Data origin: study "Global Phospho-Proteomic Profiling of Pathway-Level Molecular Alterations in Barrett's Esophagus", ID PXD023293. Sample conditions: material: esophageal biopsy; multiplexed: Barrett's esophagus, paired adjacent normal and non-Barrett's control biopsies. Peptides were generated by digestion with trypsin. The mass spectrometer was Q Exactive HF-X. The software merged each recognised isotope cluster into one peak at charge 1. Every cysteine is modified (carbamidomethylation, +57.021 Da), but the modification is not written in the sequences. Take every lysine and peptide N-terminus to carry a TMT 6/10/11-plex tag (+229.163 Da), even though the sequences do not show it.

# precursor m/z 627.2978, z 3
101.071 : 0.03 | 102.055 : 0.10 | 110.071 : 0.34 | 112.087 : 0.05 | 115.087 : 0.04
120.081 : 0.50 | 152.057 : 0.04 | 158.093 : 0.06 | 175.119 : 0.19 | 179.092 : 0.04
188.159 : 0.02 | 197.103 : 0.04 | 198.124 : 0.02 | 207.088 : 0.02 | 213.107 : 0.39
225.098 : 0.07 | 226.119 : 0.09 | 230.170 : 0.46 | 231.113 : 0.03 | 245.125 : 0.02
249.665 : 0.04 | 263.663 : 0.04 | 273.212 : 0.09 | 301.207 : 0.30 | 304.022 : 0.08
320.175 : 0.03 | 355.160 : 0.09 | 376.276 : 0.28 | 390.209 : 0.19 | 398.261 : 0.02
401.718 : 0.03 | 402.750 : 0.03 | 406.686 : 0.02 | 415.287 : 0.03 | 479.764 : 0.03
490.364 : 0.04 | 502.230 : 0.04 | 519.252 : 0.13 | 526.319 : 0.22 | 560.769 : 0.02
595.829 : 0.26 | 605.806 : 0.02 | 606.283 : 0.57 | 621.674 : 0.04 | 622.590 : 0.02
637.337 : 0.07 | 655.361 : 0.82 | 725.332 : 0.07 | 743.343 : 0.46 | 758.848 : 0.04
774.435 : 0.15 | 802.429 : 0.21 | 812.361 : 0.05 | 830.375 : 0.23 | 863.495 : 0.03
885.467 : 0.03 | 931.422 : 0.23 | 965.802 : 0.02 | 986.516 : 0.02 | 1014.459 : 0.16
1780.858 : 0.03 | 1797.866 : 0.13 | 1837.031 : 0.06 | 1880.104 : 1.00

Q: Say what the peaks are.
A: 175.12 -> y1 +R, 390.21 -> y4 +AGS, 519.25 -> y5 +E, 606.28 -> y6 +S, 743.34 -> y7 +H, 830.38 -> y8 +S, 931.42 -> y9 +T, 301.21 -> b1 +A, 398.26 -> b2 +P, 526.32 -> b3 +Q, 655.36 -> b4 +E, 802.43 -> b5 +F, 158.09 -> y1-NH3, 245.13 -> y2-NH3, 502.23 -> y5-NH3, 725.33 -> y7-H2O, 812.36 -> y8-H2O, 406.69 -> y8-H2O(2+), 1014.46 -> y10-CH4SO, 885.47 -> b6-CH4SO, 986.52 -> b7-CH4SO, 273.21 -> a1, 774.44 -> a5, 197.10 -> SH-CO internal, 198.12 -> PQ-CO internal, 207.09 -> SH-H2O internal, 225.10 -> SH internal, 226.12 -> PQ internal, 355.16 -> PQE internal, 101.07 -> immonium Q, 102.06 -> immonium E, 110.07 -> immonium H, 112.09 -> immonium R-NH3, 120.08 -> immonium F, 230.17 -> cleaved tag

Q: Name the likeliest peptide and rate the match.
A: APQEFM[+15.9949]TSHSEAGSR
Confidence: secure, 99%
Alternative assignments: none

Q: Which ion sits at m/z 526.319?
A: m/z 526.319 is assigned as b3, that is, the first 3 residues (APQ), charge 1+.

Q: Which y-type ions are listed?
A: y1, y4, y5, y6, y7, y8 and y9.

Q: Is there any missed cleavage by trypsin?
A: Missed cleavages: none.